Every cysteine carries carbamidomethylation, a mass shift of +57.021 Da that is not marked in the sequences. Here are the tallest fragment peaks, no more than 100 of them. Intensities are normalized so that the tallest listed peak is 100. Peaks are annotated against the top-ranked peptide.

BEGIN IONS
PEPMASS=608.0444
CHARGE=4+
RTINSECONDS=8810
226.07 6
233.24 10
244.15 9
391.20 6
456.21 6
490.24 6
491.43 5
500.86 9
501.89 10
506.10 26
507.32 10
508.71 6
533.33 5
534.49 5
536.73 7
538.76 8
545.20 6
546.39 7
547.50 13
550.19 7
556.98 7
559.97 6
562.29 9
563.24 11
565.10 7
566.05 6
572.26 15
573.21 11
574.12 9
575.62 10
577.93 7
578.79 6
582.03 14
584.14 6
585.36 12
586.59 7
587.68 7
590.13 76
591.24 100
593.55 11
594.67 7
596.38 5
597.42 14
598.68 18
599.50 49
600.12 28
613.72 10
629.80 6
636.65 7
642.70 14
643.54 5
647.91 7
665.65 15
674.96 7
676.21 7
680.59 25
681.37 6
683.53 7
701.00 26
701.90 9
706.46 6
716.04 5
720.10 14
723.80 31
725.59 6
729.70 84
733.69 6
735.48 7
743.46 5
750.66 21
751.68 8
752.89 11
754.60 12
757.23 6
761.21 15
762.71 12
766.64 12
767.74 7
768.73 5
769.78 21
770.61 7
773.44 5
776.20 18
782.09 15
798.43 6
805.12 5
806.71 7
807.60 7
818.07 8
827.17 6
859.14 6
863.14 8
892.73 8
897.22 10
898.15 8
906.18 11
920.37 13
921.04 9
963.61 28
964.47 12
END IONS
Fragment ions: y4 at 506.10 | y6 +SL at 706.46 | y12++ at 629.80 | y19++ at 963.61 | b5 at 591.24 | b18++ at 906.18 | b2-H2O at 226.07 | b2 or y2-H2O at 244.15 | y13++ or b13++ at 665.65 | y14++ or b14++ at 701.00 | b15++ or y15++ at 750.66
Peptide matches:
#1 NEFLSPELVAAASAVADSLPFDK plus a calcium ion in place of two protons (+37.947 Da), site not determined (prob. 90%)
Protein match: Small ribosomal subunit protein mS31 (Mrps31, B0BN56)
Residues: 139-161

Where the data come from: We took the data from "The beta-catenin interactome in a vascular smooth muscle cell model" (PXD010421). The origin of the sample is Rattus norvegicus. Experimental condition: strain: A10 (ATCC CRL-1476); material: aortic vascular smooth muscle cells; medium: high glucose DMEM with 10% fetal bovine serum; treatment: anti-beta-catenin antibody pull-down; extract: immunoprecipitate eluate. Digestion: trypsin. Recorded with CID fragmentation (instrument: LTQ Orbitrap Elite). The fragment scans are low resolution (about ±0.5 m/z).